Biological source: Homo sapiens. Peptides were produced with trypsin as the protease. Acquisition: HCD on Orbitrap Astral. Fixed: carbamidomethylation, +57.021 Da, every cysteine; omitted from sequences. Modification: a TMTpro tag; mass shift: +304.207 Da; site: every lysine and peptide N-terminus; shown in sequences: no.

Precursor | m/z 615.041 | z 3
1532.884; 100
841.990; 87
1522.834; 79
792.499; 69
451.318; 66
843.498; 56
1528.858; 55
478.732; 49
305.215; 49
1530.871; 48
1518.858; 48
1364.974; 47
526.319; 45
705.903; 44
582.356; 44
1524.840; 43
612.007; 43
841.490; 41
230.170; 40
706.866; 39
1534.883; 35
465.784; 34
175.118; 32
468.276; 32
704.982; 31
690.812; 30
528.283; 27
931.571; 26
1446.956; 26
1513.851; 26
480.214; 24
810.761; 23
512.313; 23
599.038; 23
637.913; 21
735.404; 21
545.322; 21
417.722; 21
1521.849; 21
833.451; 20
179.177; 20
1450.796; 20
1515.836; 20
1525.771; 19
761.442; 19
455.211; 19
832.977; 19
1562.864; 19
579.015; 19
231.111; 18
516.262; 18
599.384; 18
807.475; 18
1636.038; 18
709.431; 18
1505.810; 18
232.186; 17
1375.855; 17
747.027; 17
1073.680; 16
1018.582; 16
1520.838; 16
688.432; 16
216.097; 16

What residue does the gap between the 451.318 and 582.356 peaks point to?
The peaks are 131.038 apart, matching methionine (M) with residue mass 131.040.

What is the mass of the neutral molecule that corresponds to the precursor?
First m/z − 1.00728, then × 3: 1842.101 Da.

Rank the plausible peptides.
YLQSVRPLMK
ID confidence: strong

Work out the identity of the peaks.
intact tag 305.22, y1+ 451.32, b1+ 468.28, b6++ 526.32, y2+ 582.36, y9++ 688.43, b3+ 709.43, y4+ 792.50, y5-NH3+ 931.57, y9+ 1375.86

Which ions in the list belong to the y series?
y1, y2, y4 and y9.

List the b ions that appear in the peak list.
b1, b3 and b6.